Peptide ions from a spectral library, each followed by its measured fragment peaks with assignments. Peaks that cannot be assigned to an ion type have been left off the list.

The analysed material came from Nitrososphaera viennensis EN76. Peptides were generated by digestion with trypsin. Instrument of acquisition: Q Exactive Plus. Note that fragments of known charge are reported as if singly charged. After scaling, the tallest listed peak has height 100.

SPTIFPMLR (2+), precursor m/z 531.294
<pre>
mass=74.0608;height=30 = T immonium
mass=86.0973;height=6 = L/I immonium
mass=120.0810;height=10 = F immonium
mass=157.0968;height=49 = a2
mass=175.1189;height=21 = y1
mass=185.0918;height=36 = b2
mass=187.1436;height=20 = TI-CO internal
mass=197.1285;height=9 = TI-H2O internal
mass=215.1397;height=9 = TI internal
mass=268.1282;height=27 = b3-H2O
mass=286.1394;height=21 = b3
mass=381.2153;height=5 = b4-H2O
mass=499.2710;height=5 = y4-NH3
mass=516.2952;height=85 = y4
mass=663.3641;height=100 = y5
mass=776.4506;height=35 = y6
mass=877.4941;height=59 = y7
</pre>
Estimated confidence: secure, 99%

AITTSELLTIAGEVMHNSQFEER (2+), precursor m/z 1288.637
<pre>
mass=185.1295;height=3 = b2
mass=304.1610;height=5 = y2
mass=369.2144;height=4 = b4-H2O
mass=456.2453;height=3 = b5-H2O
mass=580.2750;height=3 = y4
mass=585.2878;height=9 = b6-H2O
mass=603.3003;height=5 = b6
mass=698.3715;height=17 = b7-H2O
mass=716.3818;height=17 = b7
mass=795.3644;height=5 = y6
mass=829.4736;height=6 = b8
mass=909.4005;height=7 = y7
mass=912.5010;height=20 = b9-H2O
mass=930.5142;height=6 = b9
mass=1046.4788;height=3 = y8
mass=1177.5081;height=15 = y9
mass=1276.5685;height=7 = y10
mass=1462.6335;height=40 = y12
mass=1533.6790;height=100 = y13
mass=1646.7587;height=36 = y14
mass=1747.8057;height=39 = y15
mass=1860.8892;height=30 = y16
</pre>
Estimated confidence: secure, 99%